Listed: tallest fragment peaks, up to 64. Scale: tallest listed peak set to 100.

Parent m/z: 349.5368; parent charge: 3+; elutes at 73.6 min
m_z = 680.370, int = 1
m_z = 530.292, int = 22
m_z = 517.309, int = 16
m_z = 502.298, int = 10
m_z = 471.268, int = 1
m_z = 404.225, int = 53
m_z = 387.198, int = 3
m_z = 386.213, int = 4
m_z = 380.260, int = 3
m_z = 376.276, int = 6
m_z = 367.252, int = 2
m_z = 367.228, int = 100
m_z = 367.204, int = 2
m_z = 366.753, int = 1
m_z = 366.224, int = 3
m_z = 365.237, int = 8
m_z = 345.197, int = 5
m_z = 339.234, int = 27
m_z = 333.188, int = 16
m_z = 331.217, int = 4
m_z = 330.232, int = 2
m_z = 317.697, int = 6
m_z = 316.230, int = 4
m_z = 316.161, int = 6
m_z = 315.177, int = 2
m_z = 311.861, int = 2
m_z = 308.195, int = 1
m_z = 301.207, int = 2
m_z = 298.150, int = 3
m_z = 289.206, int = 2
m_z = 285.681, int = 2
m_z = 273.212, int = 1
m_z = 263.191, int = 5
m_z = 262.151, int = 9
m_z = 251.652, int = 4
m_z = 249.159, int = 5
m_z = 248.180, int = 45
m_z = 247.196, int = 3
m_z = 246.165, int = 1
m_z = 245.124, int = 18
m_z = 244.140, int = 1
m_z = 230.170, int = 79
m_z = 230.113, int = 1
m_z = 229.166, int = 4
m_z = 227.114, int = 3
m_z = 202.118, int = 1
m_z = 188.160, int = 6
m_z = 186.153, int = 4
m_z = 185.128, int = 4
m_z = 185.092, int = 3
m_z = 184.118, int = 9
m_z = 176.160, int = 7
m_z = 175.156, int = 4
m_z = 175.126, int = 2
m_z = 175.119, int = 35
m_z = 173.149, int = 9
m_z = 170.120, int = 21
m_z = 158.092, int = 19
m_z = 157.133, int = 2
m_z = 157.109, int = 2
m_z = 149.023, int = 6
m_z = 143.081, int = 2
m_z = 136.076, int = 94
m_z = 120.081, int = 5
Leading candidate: (+229.16)-HYLAASR
Estimated probability: 0.99
Other candidates: none
Modifications: a TMT 6/10/11-plex tag on the N-terminus | Chemical formula: C44[13C]4H76N13[15N]O12 | Mass error: +1.3 ppm | Intensity explained: 73% | Backbone bonds with an ion: 6 of 6 | Species: Homo sapiens | Observed mass: 1045.589 Da | Residues whose order the peaks leave open: none
Annotated peaks: b1 367.228, immonium Y 136.076, cleaved tag 230.170, y4 404.225, y1 175.119, a1 339.234, b2 530.292, y1-17 158.092, y2-17 245.124, y5 517.309, y3 333.188, a2 502.298, b1^2 184.118, y2 262.151, y3-17 316.161, LA internal 185.128, y4-18 386.213, y4-17 387.198, AA internal 143.081, y3-18 315.177, y1-18 157.109, LA-28 internal 157.133, y6 680.370, y2-18 244.140, AAS internal 230.113

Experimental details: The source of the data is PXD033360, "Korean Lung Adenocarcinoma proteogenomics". Material from Homo sapiens was analysed. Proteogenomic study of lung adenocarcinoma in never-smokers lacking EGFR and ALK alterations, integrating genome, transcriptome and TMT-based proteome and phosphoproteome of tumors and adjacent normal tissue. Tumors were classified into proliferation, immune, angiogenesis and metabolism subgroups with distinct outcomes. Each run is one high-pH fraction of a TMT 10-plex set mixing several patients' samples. Recorded for this sample: material: lung tissue; clinical group: never-smoker lung adenocarcinoma without EGFR or ALK alteration; extract: tryptic peptides, high-pH reversed-phase fraction, global proteome; fraction: 1. The digestion used trypsin. Precursors were fragmented using HCD; instrument: Q Exactive.